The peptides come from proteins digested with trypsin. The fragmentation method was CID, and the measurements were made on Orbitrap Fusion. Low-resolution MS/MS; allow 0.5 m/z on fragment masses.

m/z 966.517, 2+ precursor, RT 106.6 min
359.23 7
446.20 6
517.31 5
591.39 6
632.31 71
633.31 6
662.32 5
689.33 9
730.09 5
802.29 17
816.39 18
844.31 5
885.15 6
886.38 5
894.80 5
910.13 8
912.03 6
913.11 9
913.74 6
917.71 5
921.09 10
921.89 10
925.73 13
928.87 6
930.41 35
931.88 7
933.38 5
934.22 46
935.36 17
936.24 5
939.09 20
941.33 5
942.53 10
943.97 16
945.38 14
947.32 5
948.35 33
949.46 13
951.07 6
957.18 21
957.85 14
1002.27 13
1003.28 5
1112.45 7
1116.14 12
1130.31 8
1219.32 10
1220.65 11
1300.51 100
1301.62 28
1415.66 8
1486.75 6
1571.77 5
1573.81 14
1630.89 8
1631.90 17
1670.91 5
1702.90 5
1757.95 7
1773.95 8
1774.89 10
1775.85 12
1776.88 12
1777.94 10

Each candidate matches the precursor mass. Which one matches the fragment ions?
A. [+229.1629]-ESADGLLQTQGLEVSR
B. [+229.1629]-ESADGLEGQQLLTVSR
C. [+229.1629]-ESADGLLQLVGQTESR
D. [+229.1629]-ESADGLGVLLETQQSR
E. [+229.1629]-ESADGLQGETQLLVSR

Result: E, [+229.1629]-ESADGLQGETQLLVSR.

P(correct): 99%
Assigned peaks: 1300.51 y12 | 632.31 b4 | 930.41 b7 | 1301.62 y12 13C | 957.18 precursor-H2O^2+ | 816.39 y7 | 802.29 b6 | 945.38 y8 | 1573.81 y15 | 1002.27 y9 | 689.33 b5 | 1130.31 y10 | 1415.66 y13 | 1757.95 b15 | 1112.45 y10-H2O | 359.23 b1 | 446.20 b2 | 633.31 b4 13C | 1486.75 y14 | 517.31 b3 | 1003.28 y9 13C | 1571.77 b13 | 1670.91 b14